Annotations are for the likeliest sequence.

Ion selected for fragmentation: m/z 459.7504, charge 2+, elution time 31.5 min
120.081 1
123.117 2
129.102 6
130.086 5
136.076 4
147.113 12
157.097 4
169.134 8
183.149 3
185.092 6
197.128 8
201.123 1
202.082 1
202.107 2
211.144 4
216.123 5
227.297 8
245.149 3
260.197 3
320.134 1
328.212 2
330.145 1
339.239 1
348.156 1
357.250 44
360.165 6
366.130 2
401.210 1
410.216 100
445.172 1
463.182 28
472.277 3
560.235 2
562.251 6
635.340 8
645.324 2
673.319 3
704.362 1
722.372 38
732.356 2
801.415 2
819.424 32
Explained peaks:
147.113: y1 +K
260.197: y2 +L
357.250: y3 +P
472.277: y4 +D
635.340: y5 +Y
722.372: y6 +S
819.424: y7 +P
410.216: y7++
197.128: b2 +VP
562.251: b5 +SYD
129.102: y1-H2O
130.086: y1-NH3
339.239: y3-H2O
704.362: y6-H2O
801.415: y7-H2O
401.210: y7-H2O++
169.134: a2
157.097: internal PS-CO
183.149: internal PL-CO
185.092: internal PS
211.144: internal PL
330.145: internal PSY-H2O
348.156: internal PSY
366.130: internal SYD
463.182: internal PSYD
560.235: internal PSYDP
673.319: internal PSYDPL
136.076: imm Y
Sequences that fit:
1. VPSYDPLK (99%)
PTMs: none | Chemical formula: C43H67N9O13 | Calculated monoisotopic mass: 917.4858 Da | Intensity explained: 90% | Precursor neutral mass: 917.486 Da | Residues whose order the peaks leave open: none

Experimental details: The specimen is from Homo sapiens. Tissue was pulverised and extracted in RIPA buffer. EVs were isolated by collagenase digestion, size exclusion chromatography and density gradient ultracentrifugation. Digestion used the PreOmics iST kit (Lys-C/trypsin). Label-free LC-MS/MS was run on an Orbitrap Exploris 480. The enzyme used for digestion was trypsin. Setup: Orbitrap Exploris 480, HCD.